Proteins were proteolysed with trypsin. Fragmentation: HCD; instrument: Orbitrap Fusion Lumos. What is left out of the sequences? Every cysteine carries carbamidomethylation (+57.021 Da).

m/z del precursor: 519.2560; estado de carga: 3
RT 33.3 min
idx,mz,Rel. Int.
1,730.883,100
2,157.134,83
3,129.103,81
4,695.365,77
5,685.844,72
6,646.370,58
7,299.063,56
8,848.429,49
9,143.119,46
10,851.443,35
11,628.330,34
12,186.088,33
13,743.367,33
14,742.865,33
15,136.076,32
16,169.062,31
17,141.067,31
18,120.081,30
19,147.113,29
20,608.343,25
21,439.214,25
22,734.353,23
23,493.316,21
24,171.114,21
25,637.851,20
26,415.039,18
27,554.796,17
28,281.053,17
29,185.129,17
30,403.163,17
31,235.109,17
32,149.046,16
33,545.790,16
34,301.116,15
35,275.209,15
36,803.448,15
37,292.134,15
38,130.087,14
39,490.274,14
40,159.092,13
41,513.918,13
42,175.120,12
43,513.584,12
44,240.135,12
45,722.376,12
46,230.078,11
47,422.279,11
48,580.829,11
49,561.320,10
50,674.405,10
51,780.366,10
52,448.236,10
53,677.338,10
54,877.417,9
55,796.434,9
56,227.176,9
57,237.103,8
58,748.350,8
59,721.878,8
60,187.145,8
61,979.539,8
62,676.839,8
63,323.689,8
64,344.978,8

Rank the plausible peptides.
ANDFEKGWDAFKK
Probability: 99%

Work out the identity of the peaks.
147.113: y1; 275.209: y2; 422.279: y3; 493.316: y4; 608.343: y5; 851.443: y7; 979.539: y8; 490.274: y8++; 554.796: y9++; 628.330: y10++; 685.844: y11++; 742.865: y12++; 186.088: b2; 301.116: b3; 129.103: y1-H2O; 130.087: y1-NH3; 545.790: y9-H2O++; 676.839: y11-H2O++; 734.353: y12-NH3++; 169.062: b2-NH3; 513.584: p-NH3+++; 120.081: F immonium; 159.092: W immonium; 513.918: p-NH3+++ iso1; 677.338: y11-H2O++ iso1; 743.367: y12++ iso1

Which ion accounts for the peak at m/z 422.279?
The peak at m/z 422.279 is y3: the last 3 residues (FKK), charge 1+.

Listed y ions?
y1, y2, y3, y4, y5, y7, y8, y9, y10, y11 and y12.